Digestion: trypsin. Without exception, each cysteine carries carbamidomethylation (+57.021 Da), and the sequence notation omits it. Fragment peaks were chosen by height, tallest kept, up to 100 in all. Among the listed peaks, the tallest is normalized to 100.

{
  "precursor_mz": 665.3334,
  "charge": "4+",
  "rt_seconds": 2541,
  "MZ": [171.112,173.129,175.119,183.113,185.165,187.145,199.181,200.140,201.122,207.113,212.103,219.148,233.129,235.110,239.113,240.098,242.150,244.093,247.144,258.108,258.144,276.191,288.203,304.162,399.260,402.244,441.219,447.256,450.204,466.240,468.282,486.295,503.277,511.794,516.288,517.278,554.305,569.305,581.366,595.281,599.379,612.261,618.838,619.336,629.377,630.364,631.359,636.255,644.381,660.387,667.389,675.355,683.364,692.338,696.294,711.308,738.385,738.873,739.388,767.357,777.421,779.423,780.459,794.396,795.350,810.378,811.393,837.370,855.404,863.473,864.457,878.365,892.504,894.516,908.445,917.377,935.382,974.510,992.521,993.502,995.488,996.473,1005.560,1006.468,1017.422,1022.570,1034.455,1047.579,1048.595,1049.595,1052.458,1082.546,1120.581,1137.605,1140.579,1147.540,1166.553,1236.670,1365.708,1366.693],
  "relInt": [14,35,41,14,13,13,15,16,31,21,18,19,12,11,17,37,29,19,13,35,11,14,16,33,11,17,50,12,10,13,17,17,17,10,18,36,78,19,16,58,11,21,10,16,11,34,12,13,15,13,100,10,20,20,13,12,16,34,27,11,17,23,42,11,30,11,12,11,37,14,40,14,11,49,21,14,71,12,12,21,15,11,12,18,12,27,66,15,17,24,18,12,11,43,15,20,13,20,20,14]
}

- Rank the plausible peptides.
  EQDGDHITGVLQEVDQNIILHER (confident, 99%)

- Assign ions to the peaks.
  * 667.389 = y(5)
* 554.305 = y(4)
* 935.382 = b(9)-18
* 1034.455 = b(10)-18
* 441.219 = y(3)
* 894.516 = y(7)
* 1137.605 = y(9)
* 175.119 = y(1)
* 240.098 = b(2)-18
* 258.108 = b(2)
* 738.873 = y(12)-17(2+)
* 304.162 = y(2)
* 242.150 = int. LQ
* 1022.570 = y(8)
* 1365.708 = y(11)
* 1147.540 = b(11)-18
* 1236.670 = y(10)
* 683.364 = y(11)(2+)
* 569.305 = y(9)(2+)
* 244.093 = int. QD
* 1052.458 = b(10)
* 503.277 = y(8)-17(2+)
* 738.385 = y(12)-18(2+)
* 619.336 = y(10)(2+)+i
* 878.365 = b(8)-18
* 1005.560 = y(8)-17
* 996.473 = b(18)(2+)
* 1120.581 = y(9)-17
* 258.144 = int. TGV
* 618.838 = y(10)(2+)
* 511.794 = y(8)(2+)

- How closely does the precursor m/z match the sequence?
  Expected m/z 665.3334; deviation 0.0 ppm.

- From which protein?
  Serine protease 42 isoform X1 (LOC101687160, A0A8U0MZS8, Mustela putorius), residues 219 to 241; number of other genes with the same peptide: 1.

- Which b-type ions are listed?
  b2, b10 and b18.

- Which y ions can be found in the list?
  y1, y2, y3, y4, y5, y7, y8, y9, y10 and y11.